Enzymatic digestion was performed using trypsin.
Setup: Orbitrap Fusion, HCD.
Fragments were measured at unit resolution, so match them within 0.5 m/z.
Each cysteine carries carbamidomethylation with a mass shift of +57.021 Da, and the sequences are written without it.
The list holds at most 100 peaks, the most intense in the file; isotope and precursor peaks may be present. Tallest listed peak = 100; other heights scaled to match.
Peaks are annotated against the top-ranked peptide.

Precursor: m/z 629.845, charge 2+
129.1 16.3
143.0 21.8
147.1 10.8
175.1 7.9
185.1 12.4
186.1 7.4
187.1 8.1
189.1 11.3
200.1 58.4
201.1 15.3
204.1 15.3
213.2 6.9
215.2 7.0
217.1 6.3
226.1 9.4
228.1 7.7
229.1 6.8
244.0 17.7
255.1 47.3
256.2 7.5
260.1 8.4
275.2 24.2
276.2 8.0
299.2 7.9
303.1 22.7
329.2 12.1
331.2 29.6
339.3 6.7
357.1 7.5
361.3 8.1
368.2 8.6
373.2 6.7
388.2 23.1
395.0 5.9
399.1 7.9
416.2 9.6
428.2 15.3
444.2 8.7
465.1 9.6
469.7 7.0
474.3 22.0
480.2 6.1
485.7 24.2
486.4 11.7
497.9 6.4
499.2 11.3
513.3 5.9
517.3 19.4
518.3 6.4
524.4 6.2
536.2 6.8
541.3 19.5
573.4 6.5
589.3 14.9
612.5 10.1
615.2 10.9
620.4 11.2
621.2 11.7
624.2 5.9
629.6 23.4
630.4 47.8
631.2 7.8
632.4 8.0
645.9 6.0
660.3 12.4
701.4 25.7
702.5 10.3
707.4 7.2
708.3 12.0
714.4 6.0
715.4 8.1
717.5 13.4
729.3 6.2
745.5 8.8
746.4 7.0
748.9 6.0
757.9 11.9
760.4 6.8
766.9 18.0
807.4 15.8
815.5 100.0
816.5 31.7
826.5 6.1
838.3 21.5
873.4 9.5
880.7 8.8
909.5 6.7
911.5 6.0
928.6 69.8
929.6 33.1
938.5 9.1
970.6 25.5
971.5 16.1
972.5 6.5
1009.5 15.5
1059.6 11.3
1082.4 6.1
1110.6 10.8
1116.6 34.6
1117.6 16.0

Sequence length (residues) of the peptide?
The peptide is 13 residues long.

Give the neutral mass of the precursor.
From (m/z − 1.00728) × 2 we get 1257.675 Da.

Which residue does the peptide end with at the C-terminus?
The residue is lysine (K).

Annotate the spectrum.
129.1 (y1-H2O), 143.0 (b2), 147.1 (y1), 187.1 (y2-NH3), 200.1 (b3), 204.1 (y2), 275.2 (y3), 303.1 (a4), 331.2 (b4), 388.2 (y4), 416.2 (a5), 444.2 (b5), 517.3 (y5), 518.3 (y5 13C), 541.3 (b6-NH3), 701.4 (y7), 702.5 (y7 13C), 714.4 (a8), 815.5 (y8), 816.5 (y8 13C), 911.5 (y9-NH3), 928.6 (y9), 929.6 (y9 13C), 1059.6 (y10), 1116.6 (y11), 1117.6 (y11 13C)

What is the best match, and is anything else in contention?
AAGMINALEIAGK, 0.99

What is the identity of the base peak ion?
The signal at m/z 815.5 corresponds to y8, namely the last 8 residues (NALEIAGK), charge 1+.

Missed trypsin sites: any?
The peptide contains none.

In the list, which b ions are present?
b2, b3, b4 and b5.

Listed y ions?
y1, y2, y3, y4, y5, y7, y8, y9, y10 and y11.